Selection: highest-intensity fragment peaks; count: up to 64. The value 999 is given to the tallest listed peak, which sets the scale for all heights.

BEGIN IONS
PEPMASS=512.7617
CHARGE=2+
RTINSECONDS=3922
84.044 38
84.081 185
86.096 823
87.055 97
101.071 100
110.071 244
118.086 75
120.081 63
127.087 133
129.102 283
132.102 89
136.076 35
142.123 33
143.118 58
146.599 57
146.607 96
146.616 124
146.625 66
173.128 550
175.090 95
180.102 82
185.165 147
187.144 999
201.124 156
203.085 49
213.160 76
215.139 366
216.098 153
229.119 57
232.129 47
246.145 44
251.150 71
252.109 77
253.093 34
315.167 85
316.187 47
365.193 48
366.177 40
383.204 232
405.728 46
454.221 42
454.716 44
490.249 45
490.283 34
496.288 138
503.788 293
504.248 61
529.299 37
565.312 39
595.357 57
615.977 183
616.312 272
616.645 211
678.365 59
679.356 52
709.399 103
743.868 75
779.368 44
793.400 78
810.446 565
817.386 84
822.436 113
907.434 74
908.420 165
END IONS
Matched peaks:
118.086 → y1 +V
232.129 → y2 +N
822.436 → y7
203.085 → b2 +AM
678.365 → b6
793.400 → b7 +D
907.434 → b8 +N
454.221 → b8^2
175.090 → a2
504.248 → prec-17^2
84.081 → imm K-17
86.096 → imm L/I
87.055 → imm N
120.081 → imm F
Candidate: AMKSFLDNV
P(correct): 99%
Other contenders: -
Error: +2.9 ppm
Intensity explained: 21%
Bond coverage: 4 of 8
Source protein: Trinucleotide repeat-containing gene 6A protein (TNRC6A, Q8NDV7)
Protein positions: 1482-1490
Apparently also in the isolation window: TLTNVIHNL [z=2] - y1 132.102, b2 215.139, y2 246.145, b3 316.187, y3 383.204, y4 496.288, b5 529.299, y5 595.357, y6 709.399, y7 810.446

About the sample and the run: Source organism: Homo sapiens. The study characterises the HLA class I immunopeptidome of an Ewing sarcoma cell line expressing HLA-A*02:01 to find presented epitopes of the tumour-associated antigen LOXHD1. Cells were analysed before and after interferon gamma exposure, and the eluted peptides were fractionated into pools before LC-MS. Sample details: run type: fraction series; strain: SK-N-MC expressing HLA-A*02:01; material: cells; health: Ewing sarcoma; treatment: interferon gamma; dose: 100 IU/mL; time: 24 h; extract: HLA class I peptides (bb7.2 immunoprecipitation); fraction: 3. The peptides were measured without protease digestion. Instrument: Orbitrap Fusion; fragmentation: HCD.